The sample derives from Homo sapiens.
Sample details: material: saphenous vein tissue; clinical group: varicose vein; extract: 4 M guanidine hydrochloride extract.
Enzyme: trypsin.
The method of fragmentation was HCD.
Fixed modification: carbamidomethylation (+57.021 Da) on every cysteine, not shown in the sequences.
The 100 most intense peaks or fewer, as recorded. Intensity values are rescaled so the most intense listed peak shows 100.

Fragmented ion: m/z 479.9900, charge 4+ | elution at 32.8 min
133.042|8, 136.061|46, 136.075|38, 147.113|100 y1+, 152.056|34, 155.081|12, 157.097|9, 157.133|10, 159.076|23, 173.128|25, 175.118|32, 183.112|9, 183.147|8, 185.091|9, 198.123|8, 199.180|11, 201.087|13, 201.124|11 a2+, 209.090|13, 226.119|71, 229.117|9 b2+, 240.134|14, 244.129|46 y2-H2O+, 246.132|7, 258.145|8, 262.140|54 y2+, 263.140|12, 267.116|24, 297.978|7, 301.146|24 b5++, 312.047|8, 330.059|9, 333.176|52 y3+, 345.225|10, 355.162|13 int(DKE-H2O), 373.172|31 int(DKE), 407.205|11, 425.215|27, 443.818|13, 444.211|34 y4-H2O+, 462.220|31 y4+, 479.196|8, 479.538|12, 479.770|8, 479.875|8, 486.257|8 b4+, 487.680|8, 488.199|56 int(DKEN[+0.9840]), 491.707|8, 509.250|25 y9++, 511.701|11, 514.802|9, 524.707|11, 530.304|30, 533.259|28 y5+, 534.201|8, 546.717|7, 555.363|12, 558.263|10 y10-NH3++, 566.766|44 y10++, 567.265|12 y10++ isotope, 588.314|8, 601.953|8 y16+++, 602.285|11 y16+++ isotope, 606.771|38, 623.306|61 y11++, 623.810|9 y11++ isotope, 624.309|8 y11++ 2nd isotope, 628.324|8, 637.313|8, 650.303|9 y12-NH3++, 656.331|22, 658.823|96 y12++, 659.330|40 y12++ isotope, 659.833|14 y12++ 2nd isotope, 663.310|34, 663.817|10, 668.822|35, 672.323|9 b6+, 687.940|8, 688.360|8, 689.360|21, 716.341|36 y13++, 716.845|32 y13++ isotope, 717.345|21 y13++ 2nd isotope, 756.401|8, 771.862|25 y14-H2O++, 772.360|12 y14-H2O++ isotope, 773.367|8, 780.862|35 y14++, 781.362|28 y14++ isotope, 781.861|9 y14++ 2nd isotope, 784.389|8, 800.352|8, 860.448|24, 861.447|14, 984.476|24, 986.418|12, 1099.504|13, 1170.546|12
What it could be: {"LDKEN[+0.9840]ALDRAEQAEADK": "about even, 45%", "LDKEN[+0.9840]AIDRAEQAEADK": "about even, 45%"}
These differ only by I and L, which have the same mass.